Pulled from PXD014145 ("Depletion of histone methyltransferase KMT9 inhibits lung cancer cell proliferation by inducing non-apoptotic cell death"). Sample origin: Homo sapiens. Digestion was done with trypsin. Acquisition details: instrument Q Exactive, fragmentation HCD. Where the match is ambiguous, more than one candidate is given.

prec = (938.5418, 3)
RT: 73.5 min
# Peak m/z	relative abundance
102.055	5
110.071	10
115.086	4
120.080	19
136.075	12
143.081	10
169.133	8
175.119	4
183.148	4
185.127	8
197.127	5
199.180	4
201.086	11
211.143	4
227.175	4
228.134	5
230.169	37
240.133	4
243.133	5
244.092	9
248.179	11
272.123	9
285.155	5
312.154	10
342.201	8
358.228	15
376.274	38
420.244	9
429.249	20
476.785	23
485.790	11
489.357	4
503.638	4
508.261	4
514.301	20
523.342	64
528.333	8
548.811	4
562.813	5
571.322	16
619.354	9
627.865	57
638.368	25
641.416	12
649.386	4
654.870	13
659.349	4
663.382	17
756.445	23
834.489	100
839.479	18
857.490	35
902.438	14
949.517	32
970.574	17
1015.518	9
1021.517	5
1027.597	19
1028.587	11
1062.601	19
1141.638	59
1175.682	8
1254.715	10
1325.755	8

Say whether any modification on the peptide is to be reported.
Yes, as follows: a TMT 6/10/11-plex tag on the N-terminus and a TMT 6/10/11-plex tag on K22.

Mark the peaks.
102.055: immonium E
115.086: int. AA-CO
120.080: immonium F
143.081: int. AA
169.133: int. PV-CO
185.127: int. IA
197.127: int. PV
199.180: int. LL-CO
201.086: int. AE
227.175: int. LL
228.134: int. NI
230.169: tag ion
243.133: int. EL
272.123: int. AAE
285.155: int. LGN
312.154: int. DPV
342.201: int. LLD
358.228: b1
376.274: y1
523.342: y2
528.333: b3
638.368: y3
641.416: b4
756.445: b5
834.489: y5
839.479: b6-H2O
857.490: b6
949.517: y6
970.574: b7
1027.597: b8
1062.601: y7
1141.638: b9
1175.682: y8
1254.715: b10
1325.755: b11

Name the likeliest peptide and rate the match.
* [TMT6plex]-QLGLDTLGNIAAELLLDPVDFK[TMT6plex] [near certain]

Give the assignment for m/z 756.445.
Ion: b5. m/z: 756.445. Corresponds to the first 5 residues (QLGLD), charge 1+.